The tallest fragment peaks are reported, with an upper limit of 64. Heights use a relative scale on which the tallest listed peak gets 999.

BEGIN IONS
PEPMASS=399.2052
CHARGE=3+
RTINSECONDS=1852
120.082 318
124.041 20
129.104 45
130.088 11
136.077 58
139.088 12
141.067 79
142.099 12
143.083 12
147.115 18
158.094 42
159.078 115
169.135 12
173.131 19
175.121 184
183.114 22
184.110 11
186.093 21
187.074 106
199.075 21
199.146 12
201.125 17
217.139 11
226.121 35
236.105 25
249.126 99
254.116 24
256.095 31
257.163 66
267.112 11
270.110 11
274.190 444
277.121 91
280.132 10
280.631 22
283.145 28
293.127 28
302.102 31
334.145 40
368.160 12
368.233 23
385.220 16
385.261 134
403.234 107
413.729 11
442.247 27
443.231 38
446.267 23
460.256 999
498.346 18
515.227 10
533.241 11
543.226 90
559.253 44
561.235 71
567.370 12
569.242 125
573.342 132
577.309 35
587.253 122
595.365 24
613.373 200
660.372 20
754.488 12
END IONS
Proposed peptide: FEGTTSLGEVR (confidence 99%)
Modified residues: none | Elemental formula: C51H82N14O19 | Mass error: +4.8 ppm | Bond coverage: 8 of 10 | Protein match: Vacuolar protein sorting-associated protein 26B (VPS26B, Q4G0F5) | Residues: 314-324 | Protein's organism: Homo sapiens | Observed mass: 1194.594 Da | Stretches of unproven order: F1-E2
Peak labels:
imm(F): 120.082
internal-GT-H2O: 141.067
y1-NH3: 158.094
internal-GT: 159.078
internal-SL-CO: 173.131
y1: 175.121
internal-SL-H2O: 183.114
internal-EG: 187.074
internal-SL: 201.125
a2: 249.126
y2-NH3: 257.163
y2: 274.190
b2: 277.121
b3: 334.145
y3-H2O: 385.220
y3: 403.234
y4-H2O: 442.247
y4-NH3: 443.231
y4: 460.256
y5: 573.342
y6: 660.372

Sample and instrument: The sample analysed here came from Homo sapiens. Digested with trypsin. These are HCD spectra.